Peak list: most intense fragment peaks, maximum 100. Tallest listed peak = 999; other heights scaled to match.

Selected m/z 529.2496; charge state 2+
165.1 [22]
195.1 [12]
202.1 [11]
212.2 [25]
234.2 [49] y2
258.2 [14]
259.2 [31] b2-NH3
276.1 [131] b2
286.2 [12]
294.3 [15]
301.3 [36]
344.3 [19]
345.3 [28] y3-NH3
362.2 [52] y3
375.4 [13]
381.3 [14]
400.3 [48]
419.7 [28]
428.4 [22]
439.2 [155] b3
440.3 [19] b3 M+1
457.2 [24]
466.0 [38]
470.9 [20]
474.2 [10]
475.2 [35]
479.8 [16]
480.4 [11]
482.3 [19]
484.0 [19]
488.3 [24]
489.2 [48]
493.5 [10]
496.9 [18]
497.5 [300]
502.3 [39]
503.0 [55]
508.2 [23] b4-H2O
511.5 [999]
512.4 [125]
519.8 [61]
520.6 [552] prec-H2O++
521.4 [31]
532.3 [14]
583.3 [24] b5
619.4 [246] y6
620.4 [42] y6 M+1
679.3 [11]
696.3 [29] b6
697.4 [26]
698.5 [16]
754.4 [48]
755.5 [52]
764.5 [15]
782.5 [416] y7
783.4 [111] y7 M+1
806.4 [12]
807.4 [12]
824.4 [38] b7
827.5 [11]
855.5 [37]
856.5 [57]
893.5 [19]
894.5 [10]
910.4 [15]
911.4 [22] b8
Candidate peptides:
* M[Oxidation]QYSGLQSK (90%)
PTMs: oxidation on M1
Calculated monoisotopic mass: 1056.4910 Da
Error: -6.0 ppm
Intensity explained: 44%
Neutral mass: 1056.485 Da

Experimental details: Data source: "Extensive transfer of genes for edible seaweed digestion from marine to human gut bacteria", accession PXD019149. Sampled organism(s): Bacteroides thetaiotaomicron. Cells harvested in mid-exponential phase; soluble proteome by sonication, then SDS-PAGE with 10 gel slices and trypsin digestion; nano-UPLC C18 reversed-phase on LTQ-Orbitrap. The sample: strain: 3731. Protein cleavage by trypsin. Precursors were fragmented using CID; instrument: LTQ Orbitrap Classic. MS2 resolution: low (0.5 m/z tolerance).